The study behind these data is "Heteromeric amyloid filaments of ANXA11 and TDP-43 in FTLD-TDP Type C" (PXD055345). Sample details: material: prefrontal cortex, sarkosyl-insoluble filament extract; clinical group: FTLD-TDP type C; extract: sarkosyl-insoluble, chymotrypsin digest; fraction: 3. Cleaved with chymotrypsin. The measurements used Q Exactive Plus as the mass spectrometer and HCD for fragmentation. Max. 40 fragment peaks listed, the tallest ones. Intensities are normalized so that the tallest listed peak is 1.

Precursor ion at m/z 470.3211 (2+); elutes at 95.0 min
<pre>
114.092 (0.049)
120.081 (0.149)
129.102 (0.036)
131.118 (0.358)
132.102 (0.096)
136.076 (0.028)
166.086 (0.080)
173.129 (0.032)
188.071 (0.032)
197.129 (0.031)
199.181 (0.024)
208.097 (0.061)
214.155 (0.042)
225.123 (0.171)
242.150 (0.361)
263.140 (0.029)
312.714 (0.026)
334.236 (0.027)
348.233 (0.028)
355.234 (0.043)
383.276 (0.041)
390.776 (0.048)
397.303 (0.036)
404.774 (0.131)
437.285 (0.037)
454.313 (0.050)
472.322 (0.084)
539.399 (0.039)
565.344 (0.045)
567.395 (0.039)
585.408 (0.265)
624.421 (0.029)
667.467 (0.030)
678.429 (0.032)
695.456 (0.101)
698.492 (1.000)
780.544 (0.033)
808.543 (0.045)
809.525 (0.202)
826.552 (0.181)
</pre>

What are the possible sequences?
#1 LQLIRAIL - near certain, 99%

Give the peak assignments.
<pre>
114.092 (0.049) y1-H2O+
120.081 (0.149) none
129.102 (0.036) none
131.118 (0.358) none
132.102 (0.096) y1+
136.076 (0.028) none
166.086 (0.080) none
173.129 (0.032) none
188.071 (0.032) none
197.129 (0.031) none
199.181 (0.024) none
208.097 (0.061) none
214.155 (0.042) a2+
225.123 (0.171) b2-NH3+
242.150 (0.361) b2+
263.140 (0.029) none
312.714 (0.026) b5++
334.236 (0.027) none
348.233 (0.028) b6++
355.234 (0.043) b3+
383.276 (0.041) int. LIR
390.776 (0.048) none
397.303 (0.036) none
404.774 (0.131) b7++
437.285 (0.037) none
454.313 (0.050) y4-H2O+
472.322 (0.084) y4+
539.399 (0.039) none
565.344 (0.045) none
567.395 (0.039) none
585.408 (0.265) y5+
624.421 (0.029) b5+
667.467 (0.030) none
678.429 (0.032) b6-NH3+
695.456 (0.101) b6+
698.492 (1.000) y6+
780.544 (0.033) a7+
808.543 (0.045) b7+
809.525 (0.202) y7-NH3+
826.552 (0.181) y7+
</pre>